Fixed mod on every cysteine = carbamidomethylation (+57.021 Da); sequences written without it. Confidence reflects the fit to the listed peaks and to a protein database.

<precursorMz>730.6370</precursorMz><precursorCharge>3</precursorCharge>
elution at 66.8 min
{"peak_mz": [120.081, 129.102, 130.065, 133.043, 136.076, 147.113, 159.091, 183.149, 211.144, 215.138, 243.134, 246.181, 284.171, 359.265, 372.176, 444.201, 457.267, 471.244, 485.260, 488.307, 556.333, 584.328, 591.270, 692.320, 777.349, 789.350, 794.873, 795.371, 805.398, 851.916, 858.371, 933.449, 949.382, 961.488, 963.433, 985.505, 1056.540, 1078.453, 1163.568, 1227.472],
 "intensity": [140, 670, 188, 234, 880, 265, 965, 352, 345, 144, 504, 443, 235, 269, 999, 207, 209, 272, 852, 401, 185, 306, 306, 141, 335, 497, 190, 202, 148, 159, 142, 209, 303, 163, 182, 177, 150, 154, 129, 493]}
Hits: {"RPQEYDCYDWWFCHK": "99%"}
Mods: only the fixed ones
Theoretical neutral mass: 2188.8884 Da
Precursor error: +0.4 ppm
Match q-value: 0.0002
Source protein: Peroxiredoxin (Ferpe_1805, H9UEB5)
Species: Fervidobacterium pennivorans
Precursor neutral mass: 2188.889 Da
Identified fragments: 159.091: W immonium, 136.076: Y immonium, 129.102: y1-H2O, 789.350: b6, 1227.472: b9, 777.349: y5, 591.270: y4, 949.382: b7, 147.113: y1, 284.171: y2, 133.043: C(cam) immonium, 444.201: y3, 963.433: y6, 1078.453: y7, 120.081: F immonium

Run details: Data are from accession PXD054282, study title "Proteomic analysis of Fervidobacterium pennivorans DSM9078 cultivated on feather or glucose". Sample source (organism): Fervidobacterium pennivorans DSM 9078. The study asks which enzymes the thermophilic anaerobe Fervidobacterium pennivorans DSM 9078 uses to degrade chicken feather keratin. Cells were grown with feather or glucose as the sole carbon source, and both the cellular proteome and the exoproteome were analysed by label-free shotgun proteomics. Sample details: strain: DSM 9078; genome: CP003260. Proteins were cut into peptides with trypsin. Data were collected on Orbitrap Exploris 480.